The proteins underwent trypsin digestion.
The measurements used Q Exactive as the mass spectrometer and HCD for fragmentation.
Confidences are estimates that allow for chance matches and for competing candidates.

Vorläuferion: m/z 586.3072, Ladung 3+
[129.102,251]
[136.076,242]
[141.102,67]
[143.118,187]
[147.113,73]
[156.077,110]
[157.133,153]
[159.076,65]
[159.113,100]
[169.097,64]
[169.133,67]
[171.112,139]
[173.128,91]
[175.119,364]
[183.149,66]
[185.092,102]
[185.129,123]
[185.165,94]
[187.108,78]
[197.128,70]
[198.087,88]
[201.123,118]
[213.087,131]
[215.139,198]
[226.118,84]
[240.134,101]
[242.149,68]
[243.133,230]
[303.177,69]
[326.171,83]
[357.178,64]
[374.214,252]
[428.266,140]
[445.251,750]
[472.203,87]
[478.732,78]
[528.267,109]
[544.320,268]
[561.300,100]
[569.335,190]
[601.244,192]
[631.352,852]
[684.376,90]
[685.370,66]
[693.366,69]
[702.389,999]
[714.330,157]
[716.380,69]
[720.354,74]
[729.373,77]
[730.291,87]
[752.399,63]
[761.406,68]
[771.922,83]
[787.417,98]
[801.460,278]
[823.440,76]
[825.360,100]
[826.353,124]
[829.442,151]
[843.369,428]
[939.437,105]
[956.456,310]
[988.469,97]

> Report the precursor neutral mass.
Evaluating 3 × (m/z − 1.00728) gives 1755.900 Da.

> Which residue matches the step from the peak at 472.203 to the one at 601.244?
The separation is 129.041, consistent with glutamate (E) at residue mass 129.043.

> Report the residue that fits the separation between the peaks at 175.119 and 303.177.
The interval measures 128.058 and matches glutamine (Q), residue mass 128.059.

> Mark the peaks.
143.12 (int. VA-CO), 159.08 (int. AS), 159.11 (int. SV-CO), 169.10 (int. SV-H2O), 171.11 (int. VA), 175.12 (y1), 187.11 (int. SV), 215.14 (a2), 242.15 (int. VAA), 243.13 (b2), 303.18 (y2), 357.18 (b3), 374.21 (y3), 445.25 (y4), 472.20 (b4), 544.32 (y5), 601.24 (b5), 631.35 (y6), 684.38 (y7-H2O), 702.39 (y7), 714.33 (b6), 801.46 (y8), 825.36 (b7-H2O), 826.35 (b7-NH3), 843.37 (b7), 939.44 (b8-NH3), 956.46 (b8)

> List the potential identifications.
IENDELELVASVAAQR (confidence 99%)

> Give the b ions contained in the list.
b2, b3, b4, b5, b6, b7 and b8.

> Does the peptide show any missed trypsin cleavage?
It has none.

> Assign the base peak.
m/z 702.389, ion y7, the last 7 residues (ASVAAQR), charge 1+.